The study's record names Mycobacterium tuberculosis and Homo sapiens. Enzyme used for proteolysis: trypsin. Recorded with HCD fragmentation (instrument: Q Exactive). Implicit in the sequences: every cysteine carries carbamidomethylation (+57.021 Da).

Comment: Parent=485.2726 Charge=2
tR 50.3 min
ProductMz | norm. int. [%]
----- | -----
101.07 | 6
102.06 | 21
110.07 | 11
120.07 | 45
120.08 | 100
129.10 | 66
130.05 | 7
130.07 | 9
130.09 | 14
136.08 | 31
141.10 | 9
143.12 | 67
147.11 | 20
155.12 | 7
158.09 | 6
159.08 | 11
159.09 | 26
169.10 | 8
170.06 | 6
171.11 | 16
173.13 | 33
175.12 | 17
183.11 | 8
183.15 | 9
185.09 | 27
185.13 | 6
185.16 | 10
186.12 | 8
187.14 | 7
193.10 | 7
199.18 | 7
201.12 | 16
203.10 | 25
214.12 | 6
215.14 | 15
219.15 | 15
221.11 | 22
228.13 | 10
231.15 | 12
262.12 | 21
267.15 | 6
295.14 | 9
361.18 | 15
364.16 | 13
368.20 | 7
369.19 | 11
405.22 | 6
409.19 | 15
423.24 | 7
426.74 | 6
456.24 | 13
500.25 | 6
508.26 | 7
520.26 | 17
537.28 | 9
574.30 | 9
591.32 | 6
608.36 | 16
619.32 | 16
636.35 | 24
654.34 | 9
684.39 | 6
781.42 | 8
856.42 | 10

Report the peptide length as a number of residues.
Residue count: 8.

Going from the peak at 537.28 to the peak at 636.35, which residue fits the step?
Gap: 99.07 | Match: valine (V) | Residue mass: 99.07

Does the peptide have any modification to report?
No reportable modification.

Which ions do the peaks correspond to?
{"120.08": "Imm-F", "120.07": "y1", "203.10": "y2-H2O", "636.35": "b5", "221.11": "y2", "102.06": "y1-H2O", "520.26": "b4-NH3", "608.36": "a5", "619.32": "b5-NH3", "361.18": "int(FNV)", "409.19": "int(FFN)", "537.28": "b4", "423.24": "b3", "405.22": "b3-H2O"}

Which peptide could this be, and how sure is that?
KFFNVLTT
Certainty: firm, 98%